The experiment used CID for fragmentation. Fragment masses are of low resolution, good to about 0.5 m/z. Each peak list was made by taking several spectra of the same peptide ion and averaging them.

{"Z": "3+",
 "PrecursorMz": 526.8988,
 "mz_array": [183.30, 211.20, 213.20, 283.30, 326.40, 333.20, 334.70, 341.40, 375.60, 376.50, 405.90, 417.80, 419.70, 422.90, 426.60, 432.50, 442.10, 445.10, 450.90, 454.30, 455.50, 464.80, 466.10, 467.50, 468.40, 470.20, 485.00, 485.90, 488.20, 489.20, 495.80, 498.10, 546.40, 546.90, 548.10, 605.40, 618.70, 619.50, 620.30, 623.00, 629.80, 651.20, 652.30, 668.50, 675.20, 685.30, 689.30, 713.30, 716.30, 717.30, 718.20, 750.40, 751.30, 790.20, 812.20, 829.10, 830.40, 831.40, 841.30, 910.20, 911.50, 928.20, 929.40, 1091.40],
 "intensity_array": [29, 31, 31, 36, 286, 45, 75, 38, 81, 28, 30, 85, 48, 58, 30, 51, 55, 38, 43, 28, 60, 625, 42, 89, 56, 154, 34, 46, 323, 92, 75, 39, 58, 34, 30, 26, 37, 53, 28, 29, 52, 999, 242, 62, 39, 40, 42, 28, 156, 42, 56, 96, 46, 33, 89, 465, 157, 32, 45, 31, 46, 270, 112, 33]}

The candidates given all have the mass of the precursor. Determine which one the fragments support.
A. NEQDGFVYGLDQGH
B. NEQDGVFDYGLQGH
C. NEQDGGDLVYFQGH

Choose C, NEQDGGDLVYFQGH.

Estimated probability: 99%
Ion assignments: [(651.20, "y5"), (464.80, "b9^2+"), (829.10, "b8"), (488.20, "y4"), (326.40, "y5^2+"), (928.20, "b9"), (652.30, "y5 M+1"), (716.30, "b7"), (470.20, "y4-H2O or b4-NH3"), (750.40, "y6"), (489.20, "y4 M+1"), (812.20, "b8-NH3"), (375.60, "y6^2+"), (668.50, "y12^2+"), (751.30, "y6 M+1"), (717.30, "b7 M+1"), (1091.40, "b10"), (213.20, "y2")]